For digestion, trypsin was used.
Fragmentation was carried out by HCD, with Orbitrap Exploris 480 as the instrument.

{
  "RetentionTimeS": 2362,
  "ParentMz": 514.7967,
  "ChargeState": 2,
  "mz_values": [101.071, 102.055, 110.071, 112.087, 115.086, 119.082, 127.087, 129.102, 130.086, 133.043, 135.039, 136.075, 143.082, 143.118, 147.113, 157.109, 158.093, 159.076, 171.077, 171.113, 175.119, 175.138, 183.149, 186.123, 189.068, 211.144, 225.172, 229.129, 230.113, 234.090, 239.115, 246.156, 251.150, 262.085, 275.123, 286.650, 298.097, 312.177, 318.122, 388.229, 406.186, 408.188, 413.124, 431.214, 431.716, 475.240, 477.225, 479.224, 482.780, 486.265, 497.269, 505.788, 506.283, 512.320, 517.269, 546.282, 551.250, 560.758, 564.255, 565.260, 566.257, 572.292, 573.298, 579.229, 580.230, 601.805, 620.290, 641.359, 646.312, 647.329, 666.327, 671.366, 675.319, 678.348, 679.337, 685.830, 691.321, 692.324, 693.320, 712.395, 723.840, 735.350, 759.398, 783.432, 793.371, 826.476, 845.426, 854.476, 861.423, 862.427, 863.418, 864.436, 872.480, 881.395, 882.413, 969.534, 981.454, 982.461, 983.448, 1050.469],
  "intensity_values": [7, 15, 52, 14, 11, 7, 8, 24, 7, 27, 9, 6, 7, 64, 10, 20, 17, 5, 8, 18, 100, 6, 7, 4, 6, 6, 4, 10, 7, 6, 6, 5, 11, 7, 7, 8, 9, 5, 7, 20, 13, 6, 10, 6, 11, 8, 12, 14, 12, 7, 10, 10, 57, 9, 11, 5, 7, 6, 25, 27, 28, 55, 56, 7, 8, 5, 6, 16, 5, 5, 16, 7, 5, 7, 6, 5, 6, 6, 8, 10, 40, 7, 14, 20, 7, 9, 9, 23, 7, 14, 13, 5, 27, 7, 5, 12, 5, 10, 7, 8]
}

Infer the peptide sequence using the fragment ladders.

For precursor m/z 514.7967 and charge 2+: neutral mass 1027.579 Da.

From the C-terminus, the y series, with water plus one proton (19.018) as its origin:
y1 175.119: +156.101 = R
y2 246.156: +71.037 = A
y4 388.229: +142.073 = perhaps A + A
y5 517.269: +129.040 = E
y6 646.312: +129.043 = E
y7 759.398: +113.086 = L/I
y8 872.480: +113.082 = L/I
Going from the last y ion to the whole peptide (MH+): 156.11 = R

b series, read from the N-terminus, beginning at a proton (1.007):
b? 512.320: +511.313 = an unassigned stretch
b? 641.359: +129.039 = E
b? 712.395: +71.036 = A
b? 783.432: +71.037 = A
b? 854.476: +71.044 = A
Remaining mass between the last b ion and MH+ - H2O: 156.10 = R

The peptide assignment is RLIEEAAAR, for which the calculated mass is 1027.577 Da. The ladders do not distinguish L from I.

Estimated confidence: 0.99
Fragment assignments: 175.119: y1, 246.156: y2, 388.229: y4, 517.269: y5, 646.312: y6, 759.398: y7, 872.480: y8, 512.320: b4, 641.359: b5, 712.395: b6, 783.432: b7, 854.476: b8, 157.109: y1-18, 158.093: y1-17, 229.129: y2-17, 312.177: b5-18^2, 826.476: a8, 505.788: parent-18^2, 506.283: parent-17^2, 102.055: immonium E, 112.087: immonium R-17
Probably mixed in: AVLHHTSDLSAAC(cam)R (3+, m/z 513.26): 171.113: b2, 406.186: y3, 477.225: y4, 564.255: y5, 861.423: b8